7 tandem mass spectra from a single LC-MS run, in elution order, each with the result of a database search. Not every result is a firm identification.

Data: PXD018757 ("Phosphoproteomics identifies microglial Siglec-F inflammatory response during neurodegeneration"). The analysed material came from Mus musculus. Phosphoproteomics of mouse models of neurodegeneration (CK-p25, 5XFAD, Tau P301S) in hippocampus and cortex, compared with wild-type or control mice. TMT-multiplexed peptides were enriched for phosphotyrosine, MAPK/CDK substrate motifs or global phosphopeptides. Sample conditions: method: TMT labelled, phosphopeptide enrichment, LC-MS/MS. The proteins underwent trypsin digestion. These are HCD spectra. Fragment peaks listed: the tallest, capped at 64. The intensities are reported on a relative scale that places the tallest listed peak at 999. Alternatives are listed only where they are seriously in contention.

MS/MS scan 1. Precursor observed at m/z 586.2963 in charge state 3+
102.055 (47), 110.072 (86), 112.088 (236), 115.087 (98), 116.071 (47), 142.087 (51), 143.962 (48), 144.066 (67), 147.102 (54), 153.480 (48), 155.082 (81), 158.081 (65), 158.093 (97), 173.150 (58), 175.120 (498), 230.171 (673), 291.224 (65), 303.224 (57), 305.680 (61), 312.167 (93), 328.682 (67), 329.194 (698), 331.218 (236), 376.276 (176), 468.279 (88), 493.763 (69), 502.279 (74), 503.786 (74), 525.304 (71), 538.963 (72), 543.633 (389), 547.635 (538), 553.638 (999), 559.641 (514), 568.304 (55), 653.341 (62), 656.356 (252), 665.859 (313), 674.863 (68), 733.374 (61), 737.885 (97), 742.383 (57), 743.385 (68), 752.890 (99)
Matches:
1. (+229.16)-THTSPPRAPSS(+79.97)PGR: high
2. (+229.16)-THTSPPRAPS(+79.97)SPGR: very low
Mods: a TMT 6/10/11-plex tag on the N-terminus and phosphorylation on S11
Explained peaks (best match): 110.072 (H immonium), 112.088 (R-NH3 immonium), 155.082 (int. PG), 158.093 (y(1)-NH3+), 175.120 (y(1)+), 230.171 (cleaved tag), 303.224 (a(1)+), 312.167 (y(3)-NH3+), 328.682 (b(4)++), 329.194 (y(3)+), 331.218 (b(1)+), 468.279 (b(2)+), 502.279 (y(10)-H3PO4++), 503.786 (b(7)++), 553.638 (p-H3PO4+++), 653.341 (y(7)-H3PO4+), 656.356 (b(4)+), 665.859 (b(11)-H3PO4++)

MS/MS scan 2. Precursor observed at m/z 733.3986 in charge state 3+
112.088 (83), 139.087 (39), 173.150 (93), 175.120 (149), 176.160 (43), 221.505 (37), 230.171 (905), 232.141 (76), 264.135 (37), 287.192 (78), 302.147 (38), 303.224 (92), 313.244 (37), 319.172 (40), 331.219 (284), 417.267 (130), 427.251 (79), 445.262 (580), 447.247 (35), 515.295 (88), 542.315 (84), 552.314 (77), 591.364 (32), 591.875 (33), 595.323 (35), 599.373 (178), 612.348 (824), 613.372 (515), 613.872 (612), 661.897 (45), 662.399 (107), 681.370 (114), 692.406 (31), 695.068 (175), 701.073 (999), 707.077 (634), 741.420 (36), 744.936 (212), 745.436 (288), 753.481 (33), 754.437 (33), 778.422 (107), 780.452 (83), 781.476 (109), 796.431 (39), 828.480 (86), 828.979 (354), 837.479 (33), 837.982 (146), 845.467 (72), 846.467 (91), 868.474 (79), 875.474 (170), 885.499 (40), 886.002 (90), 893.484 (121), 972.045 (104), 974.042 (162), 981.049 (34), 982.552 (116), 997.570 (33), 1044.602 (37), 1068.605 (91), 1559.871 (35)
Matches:
1. (+229.16)-TNPPTQK(+229.16)PPS(+79.97)PPVSGR: very high
Mods: a TMT 6/10/11-plex tag on the N-terminus, a TMT 6/10/11-plex tag on K7 and phosphorylation on S10
Explained peaks: 112.088 (R-NH3 immonium), 175.120 (y(1)+), 230.171 (cleaved tag), 232.141 (y(2)+), 302.147 (y(3)-NH3+), 303.224 (a(1)+), 319.172 (y(3)+), 331.219 (b(1)+), 417.267 (a(2)+), 427.251 (b(2)-H2O+), 445.262 (b(2)+), 515.295 (y(5)+), 542.315 (b(3)+), 595.323 (y(6)-NH3+), 612.348 (y(6)+), 613.372 (b(7)++), 613.872 (b(7)++ iso1), 661.897 (b(8)++), 681.370 (y(7)-H3PO4+), 744.936 (b(10)-H3PO4++), 745.436 (b(10)-H3PO4++ iso1), 778.422 (y(8)-H3PO4+), 781.476 (int. PPTQK(+229.16)), 828.480 (y(14)-H3PO4++), 868.474 (b(6)+), 875.474 (y(9)-H3PO4+), 885.499 (y(15)-H3PO4++)

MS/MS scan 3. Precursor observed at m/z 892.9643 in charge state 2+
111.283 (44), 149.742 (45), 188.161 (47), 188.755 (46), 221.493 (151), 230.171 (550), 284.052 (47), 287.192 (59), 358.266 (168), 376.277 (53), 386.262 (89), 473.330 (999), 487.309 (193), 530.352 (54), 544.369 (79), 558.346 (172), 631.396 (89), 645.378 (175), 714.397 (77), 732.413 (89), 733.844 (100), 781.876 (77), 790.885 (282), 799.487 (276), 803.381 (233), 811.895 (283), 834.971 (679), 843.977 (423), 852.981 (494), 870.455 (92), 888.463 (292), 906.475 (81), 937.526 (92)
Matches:
1. (+229.16)-GVTASSSS(+79.97)PASAPK(+229.16): moderate
2. (+229.16)-GVTASSS(+79.97)SPASAPK(+229.16): very low
Explained peaks (best match): 230.171 (cleaved tag), 287.192 (b(1)+), 358.266 (a(2)+), 376.277 (y(1)+), 386.262 (b(2)+), 473.330 (y(2)+), 487.309 (b(3)+), 530.352 (a(4)+), 544.369 (y(3)+), 558.346 (b(4)+), 631.396 (y(4)+), 645.378 (b(5)+), 714.397 (b(6)-H2O+), 732.413 (b(6)+), 799.487 (y(6)+), 843.977 (p-H3PO4++), 888.463 (b(8)-H3PO4+)

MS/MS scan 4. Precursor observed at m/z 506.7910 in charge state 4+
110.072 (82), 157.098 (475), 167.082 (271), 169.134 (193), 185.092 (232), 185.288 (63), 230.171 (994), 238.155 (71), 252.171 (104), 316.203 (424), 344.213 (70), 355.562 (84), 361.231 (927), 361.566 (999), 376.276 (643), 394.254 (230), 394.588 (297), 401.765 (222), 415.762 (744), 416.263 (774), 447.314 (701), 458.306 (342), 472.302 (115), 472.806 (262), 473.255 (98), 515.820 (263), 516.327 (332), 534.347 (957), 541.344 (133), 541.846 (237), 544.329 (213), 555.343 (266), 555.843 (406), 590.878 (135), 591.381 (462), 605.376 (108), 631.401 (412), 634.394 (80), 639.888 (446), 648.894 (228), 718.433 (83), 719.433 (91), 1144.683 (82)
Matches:
1. (+229.16)-NEK(+229.16)LS(+79.97)PVSPSAK(+229.16): high
2. (+229.16)-NEK(+229.16)LSPVS(+79.97)PSAK(+229.16): very low
Mods: a TMT 6/10/11-plex tag on the N-terminus, a TMT 6/10/11-plex tag on K3, phosphorylation on S5 and a TMT 6/10/11-plex tag on K12
Explained peaks (best match): 230.171 (cleaved tag), 316.203 (y(4)++), 344.213 (b(1)+), 376.276 (y(1)+), 415.762 (b(3)++), 416.263 (b(3)++ iso1), 447.314 (y(2)+), 472.302 (b(4)++), 473.255 (b(2)+), 534.347 (y(3)+), 555.343 (b(6)-H3PO4++), 631.401 (y(4)+), 718.433 (y(5)+)

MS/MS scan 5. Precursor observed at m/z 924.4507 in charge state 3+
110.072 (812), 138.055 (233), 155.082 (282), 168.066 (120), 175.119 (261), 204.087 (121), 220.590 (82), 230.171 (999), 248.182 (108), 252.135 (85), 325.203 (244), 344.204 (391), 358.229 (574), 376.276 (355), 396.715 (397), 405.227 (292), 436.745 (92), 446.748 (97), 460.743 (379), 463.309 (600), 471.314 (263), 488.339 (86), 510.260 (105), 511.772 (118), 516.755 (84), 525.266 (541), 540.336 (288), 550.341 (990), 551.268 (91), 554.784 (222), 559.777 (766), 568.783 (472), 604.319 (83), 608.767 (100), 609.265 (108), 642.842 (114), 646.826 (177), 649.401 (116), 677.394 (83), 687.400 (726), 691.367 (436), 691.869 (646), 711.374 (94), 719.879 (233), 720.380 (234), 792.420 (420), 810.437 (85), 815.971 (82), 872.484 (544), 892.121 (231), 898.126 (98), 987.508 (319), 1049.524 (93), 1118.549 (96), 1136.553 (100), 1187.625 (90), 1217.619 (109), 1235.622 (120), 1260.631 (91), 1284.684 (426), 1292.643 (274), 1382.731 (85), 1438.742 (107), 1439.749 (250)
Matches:
1. (+229.16)-QLS(+79.97)HDQESVGPPSLDGQHSSK(+229.16): very high
Mods: a TMT 6/10/11-plex tag on the N-terminus, phosphorylation on S3 and a TMT 6/10/11-plex tag on K21
Explained peaks: 110.072 (H immonium), 155.082 (int. GP), 230.171 (cleaved tag), 252.135 (int. GPP), 344.204 (y(4)++), 358.229 (b(1)+), 376.276 (y(1)+), 396.715 (b(5)-H3PO4++), 436.745 (y(6)++), 460.743 (b(6)-H3PO4++), 463.309 (y(2)+), 471.314 (b(2)+), 510.260 (int. PPSLD), 525.266 (b(7)-H3PO4++), 540.336 (b(3)-H3PO4+), 550.341 (y(3)+), 568.783 (b(8)-H3PO4++), 608.767 (b(8)-H2O++), 609.265 (b(8)-H2O++ iso1), 642.842 (y(10)++), 646.826 (b(10)-H3PO4++), 677.394 (b(4)-H3PO4+), 687.400 (y(4)+), 691.367 (y(11)++), 691.869 (y(11)++ iso1), 719.879 (y(12)++), 720.380 (y(12)++ iso1), 792.420 (b(5)-H3PO4+), 872.484 (y(6)+), 987.508 (y(7)+), 1049.524 (b(7)-H3PO4+), 1136.553 (b(8)-H3PO4+), 1187.625 (y(9)+), 1235.622 (b(9)-H3PO4+), 1284.684 (y(10)+), 1292.643 (b(10)-H3PO4+), 1438.742 (y(12)+)

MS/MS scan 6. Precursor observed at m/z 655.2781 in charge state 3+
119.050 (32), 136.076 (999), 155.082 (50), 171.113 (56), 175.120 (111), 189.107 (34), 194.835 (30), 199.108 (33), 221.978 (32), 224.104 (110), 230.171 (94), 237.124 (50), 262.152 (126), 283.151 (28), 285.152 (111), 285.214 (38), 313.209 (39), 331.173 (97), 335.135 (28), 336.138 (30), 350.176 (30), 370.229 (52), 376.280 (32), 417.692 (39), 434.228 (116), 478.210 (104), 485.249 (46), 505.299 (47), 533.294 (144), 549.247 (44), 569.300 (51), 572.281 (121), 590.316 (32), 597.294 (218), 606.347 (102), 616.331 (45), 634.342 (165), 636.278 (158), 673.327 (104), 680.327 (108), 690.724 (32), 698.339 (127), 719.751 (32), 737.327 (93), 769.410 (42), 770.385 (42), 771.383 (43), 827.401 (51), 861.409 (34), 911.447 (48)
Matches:
1. (+229.16)-M(+15.99)GYTYNGPTSAM(+15.99)S(+79.97)SR: moderate
2. (+229.16)-M(+15.99)GYTYNGPTSAM(+15.99)SS(+79.97)R: very low
Explained peaks (best match): 136.076 (Y immonium), 155.082 (int. GP), 171.113 (int. PT-CO), 175.120 (y(1)+), 199.108 (int. PT), 230.171 (cleaved tag), 262.152 (y(2)+), 331.173 (y(3)-H3PO4+), 335.135 (int. YNG), 370.229 (b(2)-CH4SO+), 417.692 (y(8)-H3PO4++), 434.228 (b(2)+), 478.210 (y(4)-H3PO4+), 533.294 (b(3)-CH4SO+), 549.247 (y(5)-H3PO4+), 569.300 (a(3)+), 597.294 (b(3)+), 634.342 (b(4)-CH4SO+), 636.278 (y(6)-H3PO4+), 680.327 (b(4)-H2O+), 698.339 (b(4)+), 737.327 (y(7)-H3PO4+), 861.409 (b(5)+), 911.447 (b(6)-CH4SO+)

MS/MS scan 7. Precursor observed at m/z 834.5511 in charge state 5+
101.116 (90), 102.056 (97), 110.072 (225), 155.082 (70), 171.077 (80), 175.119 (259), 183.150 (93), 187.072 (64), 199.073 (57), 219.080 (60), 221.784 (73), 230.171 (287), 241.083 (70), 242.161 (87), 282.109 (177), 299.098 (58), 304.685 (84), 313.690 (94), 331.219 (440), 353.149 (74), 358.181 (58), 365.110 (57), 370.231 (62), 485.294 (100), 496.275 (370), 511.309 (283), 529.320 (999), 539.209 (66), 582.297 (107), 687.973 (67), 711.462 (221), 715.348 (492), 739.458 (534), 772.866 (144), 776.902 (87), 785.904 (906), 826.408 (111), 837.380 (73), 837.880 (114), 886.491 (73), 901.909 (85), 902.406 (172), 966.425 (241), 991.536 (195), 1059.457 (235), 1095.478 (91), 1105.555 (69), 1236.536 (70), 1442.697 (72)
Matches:
1. (+229.16)-TPTPLM(+15.99)ANDS(+79.97)TETS(+79.97)EAGEEEEDHEGDSENK(+229.16)ER: very low
2. (+229.16)-TPTPLM(+15.99)ANDS(+79.97)T(+79.97)ETSEAGEEEEDHEGDSENK(+229.16)ER: very low
3. (+229.16)-TPTPLM(+15.99)ANDS(+79.97)TET(+79.97)SEAGEEEEDHEGDSENK(+229.16)ER: very low
4. (+229.16)-TPTPLM(+15.99)ANDST(+79.97)ETS(+79.97)EAGEEEEDHEGDSENK(+229.16)ER: very low
Explained peaks (best match): 102.056 (E immonium), 110.072 (H immonium), 175.119 (y(1)+), 187.072 (int. GE), 219.080 (int. M(+15.99)A), 230.171 (cleaved tag), 331.219 (b(1)+), 358.181 (int. PLM(+15.99)), 496.275 (y(6)++), 511.309 (b(3)-H2O+), 529.320 (b(3)+), 582.297 (y(8)++), 711.462 (a(5)+), 715.348 (y(10)++), 739.458 (b(5)+), 772.866 (y(11)++), 837.380 (y(12)++), 837.880 (y(12)++ iso1), 886.491 (b(6)+), 901.909 (y(13)++), 902.406 (y(13)++ iso1), 966.425 (y(14)++), 991.536 (y(6)+), 1059.457 (y(16)++)